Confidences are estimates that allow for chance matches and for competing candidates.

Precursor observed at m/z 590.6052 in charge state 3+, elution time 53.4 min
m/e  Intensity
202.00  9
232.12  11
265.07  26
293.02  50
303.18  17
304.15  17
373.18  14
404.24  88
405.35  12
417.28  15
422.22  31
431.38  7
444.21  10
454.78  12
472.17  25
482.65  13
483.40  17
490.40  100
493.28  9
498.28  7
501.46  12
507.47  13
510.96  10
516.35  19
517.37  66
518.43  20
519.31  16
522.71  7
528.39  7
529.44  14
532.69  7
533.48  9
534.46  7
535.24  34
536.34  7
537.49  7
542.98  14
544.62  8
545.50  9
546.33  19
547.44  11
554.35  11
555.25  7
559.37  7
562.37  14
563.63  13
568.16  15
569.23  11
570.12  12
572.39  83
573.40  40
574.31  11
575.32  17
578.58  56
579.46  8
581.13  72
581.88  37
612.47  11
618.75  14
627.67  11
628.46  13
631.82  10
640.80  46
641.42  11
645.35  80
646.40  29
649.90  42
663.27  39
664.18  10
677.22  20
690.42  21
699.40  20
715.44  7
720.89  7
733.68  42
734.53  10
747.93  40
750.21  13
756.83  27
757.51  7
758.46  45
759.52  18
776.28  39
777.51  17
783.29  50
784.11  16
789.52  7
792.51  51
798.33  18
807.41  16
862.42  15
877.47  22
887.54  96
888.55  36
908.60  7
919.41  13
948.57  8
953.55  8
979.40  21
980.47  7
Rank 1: DAADVGGFETGSM[+15.9949]VLER
How sure: 99%
PTMs: oxidation on M13
Elemental formula: C73H116N20O29S
Monoisotopic mass: 1768.7938 Da
Precursor mass error: -0.0 ppm
Explained intensity: 24%
From protein: DNA repair and recombination protein RadA (radA, Q48328)
Residues: 59-75
Species: Haloferax volcanii
Precursor neutral mass: 1768.794 Da
Assignments:
- y_7 2+, 404.24
- y_15 2+, 792.51
- b_15 2+, 733.68
- y_12 2+, 649.90
- y_5, 663.27
- y_14 2+, 756.83
- b_5, 472.17
- y_13 2+, 699.40
- b_14 2+, 677.22
- y_4, 516.35
- b_16 2+, 798.33
- y_2, 304.15
- y_7, 807.41
- b_9, 862.42
- y_3, 417.28
- b_4, 373.18
- y_6, 750.21
- y_8 2+, 454.78
- b_13 2+, 627.67
- b_12 2+, 554.35
- y_5 isotope, 664.18
- y_4-H2O, 498.28
- b_8-H2O, 715.44
- y_8, 908.60

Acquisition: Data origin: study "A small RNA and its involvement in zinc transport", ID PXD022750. The sample was taken from Haloferax volcanii. Recorded for this sample: strain: H66; genotype: wild type; material: cells; extract: cytosolic fraction; medium: Hv-Ca medium with uracil; time: exponential phase (OD650 0.6-0.74). The proteins had been digested by trypsin. Precursors were fragmented using CID; instrument: LTQ Orbitrap Velos. MS2 resolution: low (0.5 m/z tolerance).